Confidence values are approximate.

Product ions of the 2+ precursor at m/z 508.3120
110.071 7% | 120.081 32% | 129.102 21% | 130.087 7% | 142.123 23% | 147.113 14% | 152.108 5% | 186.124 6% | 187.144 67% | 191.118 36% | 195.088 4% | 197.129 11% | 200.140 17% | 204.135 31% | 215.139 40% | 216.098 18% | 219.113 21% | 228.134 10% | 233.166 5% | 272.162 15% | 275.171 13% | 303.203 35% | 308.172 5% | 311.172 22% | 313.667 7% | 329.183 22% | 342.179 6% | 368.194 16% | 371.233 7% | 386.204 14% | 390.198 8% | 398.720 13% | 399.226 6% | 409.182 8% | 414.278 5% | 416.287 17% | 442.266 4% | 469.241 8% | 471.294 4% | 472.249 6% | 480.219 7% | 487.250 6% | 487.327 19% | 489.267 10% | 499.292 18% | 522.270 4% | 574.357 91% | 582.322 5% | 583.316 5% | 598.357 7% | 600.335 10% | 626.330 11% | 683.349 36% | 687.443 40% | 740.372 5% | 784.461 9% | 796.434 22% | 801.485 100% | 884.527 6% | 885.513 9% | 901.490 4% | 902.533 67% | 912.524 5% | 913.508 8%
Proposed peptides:
1) ITNISAIVGK	99%
Mods: none
Mass error: +2.1 ppm
Backbone bonds with an ion: 9 of 9
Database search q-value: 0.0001
Protein: Fe-S type hydro-lyases tartrate/fumarate beta region (MMP1548, Q6LX06)
Residues: 90-99
Taxon: Methanococcus maripaludis
Order taken from the database: none
Explained peaks: y(1)-H2O+ 129.102, y(1)-NH3+ 130.087, y(1)+ 147.113, y(2)-H2O+ 186.124, a(2)+ 187.144, b(2)-H2O+ 197.129, int NI-CO 200.140, y(2)+ 204.135, b(2)+ 215.139, int TN 216.098, int NI 228.134, int ISA 272.162, y(3)+ 303.203, b(3)-H2O+ 311.172, b(3)+ 329.183, int NISA 386.204, y(4)+ 416.287, b(4)+ 442.266, y(5)+ 487.327, y(6)+ 574.357, b(6)-H2O+ 582.322, b(6)+ 600.335, y(7)+ 687.443, y(8)-NH3+ 784.461, y(8)+ 801.485, y(9)-H2O+ 884.527, y(9)-NH3+ 885.513, y(9)+ 902.533

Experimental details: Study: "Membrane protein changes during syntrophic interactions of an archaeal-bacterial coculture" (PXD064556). The study covers Nitratidesulfovibrio vulgaris str. Hildenborough and Methanococcus maripaludis S2. Sample details: treatment: monoculture; material: whole cells; medium: CCMA medium, anaerobic, 37 °C; time: stationary phase. Protease for the digest: trypsin. Peptides were fragmented with HCD and the spectra were recorded on Orbitrap Exploris 480.